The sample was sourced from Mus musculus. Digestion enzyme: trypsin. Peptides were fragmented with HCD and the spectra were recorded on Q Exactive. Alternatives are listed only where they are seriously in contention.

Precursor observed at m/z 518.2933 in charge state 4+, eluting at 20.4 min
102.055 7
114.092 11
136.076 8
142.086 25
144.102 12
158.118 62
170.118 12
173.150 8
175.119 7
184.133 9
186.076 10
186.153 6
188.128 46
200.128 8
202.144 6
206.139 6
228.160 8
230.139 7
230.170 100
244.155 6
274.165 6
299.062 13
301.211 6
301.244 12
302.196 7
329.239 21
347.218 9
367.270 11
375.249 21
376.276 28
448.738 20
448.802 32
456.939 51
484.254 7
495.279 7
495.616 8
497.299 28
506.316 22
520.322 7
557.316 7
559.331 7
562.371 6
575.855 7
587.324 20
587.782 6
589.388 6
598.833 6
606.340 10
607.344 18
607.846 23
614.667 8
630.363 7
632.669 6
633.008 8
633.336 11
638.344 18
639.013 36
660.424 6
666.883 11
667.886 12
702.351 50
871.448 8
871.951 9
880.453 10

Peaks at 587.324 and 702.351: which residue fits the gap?
The gap equals 115.027 and corresponds to aspartate (D), which has a residue mass of 115.027.

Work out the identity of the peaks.
230.17 (intact tag) | 456.94 (y7^3+) | 702.35 (b4) | 448.80 (y3^2+) | 376.28 (y1) | 506.32 (y4^2+) | 329.24 (b1) | 587.32 (b3) | 301.24 (a1) | 367.27 (y2^2+) | 136.08 (immonium Y) | 495.62 (y8^3+ isotope) | 495.28 (y8^3+) | 102.06 (immonium E) | 575.86 (y5-17^2+) | 559.33 (a3) | 587.78 (b8^2+)

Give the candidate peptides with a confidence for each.
* [TMT6plex]-VEEDSNRDYK[TMT6plex]K[TMT6plex] [0.98]

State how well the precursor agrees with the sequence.
Referenced to the computed m/z of 518.2913, the error is +3.8 ppm.

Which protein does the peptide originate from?
Protein phosphatase 1 regulatory subunit 12B (Ppp1r12b, Q8BG95), residues 868 to 878.